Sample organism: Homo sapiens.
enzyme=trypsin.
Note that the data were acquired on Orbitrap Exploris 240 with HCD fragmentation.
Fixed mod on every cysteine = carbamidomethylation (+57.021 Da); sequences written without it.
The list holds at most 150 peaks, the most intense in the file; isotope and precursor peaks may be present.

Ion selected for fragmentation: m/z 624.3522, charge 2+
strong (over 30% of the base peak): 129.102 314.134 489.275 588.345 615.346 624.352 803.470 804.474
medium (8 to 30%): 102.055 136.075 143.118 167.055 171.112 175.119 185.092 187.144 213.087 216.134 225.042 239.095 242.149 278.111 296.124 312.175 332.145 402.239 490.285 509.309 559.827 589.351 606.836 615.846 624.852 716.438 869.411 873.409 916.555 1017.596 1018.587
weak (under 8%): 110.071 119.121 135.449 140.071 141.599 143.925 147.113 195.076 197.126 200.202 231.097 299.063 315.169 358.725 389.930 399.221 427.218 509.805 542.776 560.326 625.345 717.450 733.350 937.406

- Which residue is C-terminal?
  R, arginine.

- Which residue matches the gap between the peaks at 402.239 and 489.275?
  The two peaks differ by 87.036; this matches serine (S), residue mass 87.032.

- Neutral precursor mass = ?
  With 1.00728 as the proton mass, (m/z − 1.00728) × 2 = 1246.690 Da.

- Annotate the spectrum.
  - y1, 175.119
- y3, 402.239
- y4, 489.275
- y5, 588.345
- y6, 716.438
- y6 2+, 358.725
- y7, 803.470
- y8, 916.555
- y9, 1017.596
- y9 2+, 509.309
- y10 2+, 559.827
- b2, 231.097
- b3, 332.145
- b2-H2O, 213.087
- b3-H2O, 314.134
- b4-H2O, 427.218
- a1, 102.055
- precursor-H2O 2+, 615.346
- precursor 2+, 624.352
- internal SK, 216.134
- y10 2+ M+1, 560.326
- y5 M+1, 589.351
- precursor-H2O 2+ M+1, 615.846
- precursor 2+ M+1, 624.852
- y7 M+1, 804.474

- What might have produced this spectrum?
  ETTISKVSQVR, almost certain, 99%

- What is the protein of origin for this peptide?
  WD repeat-containing protein 3 (WDR3, Q9UNX4), residues 882 to 892.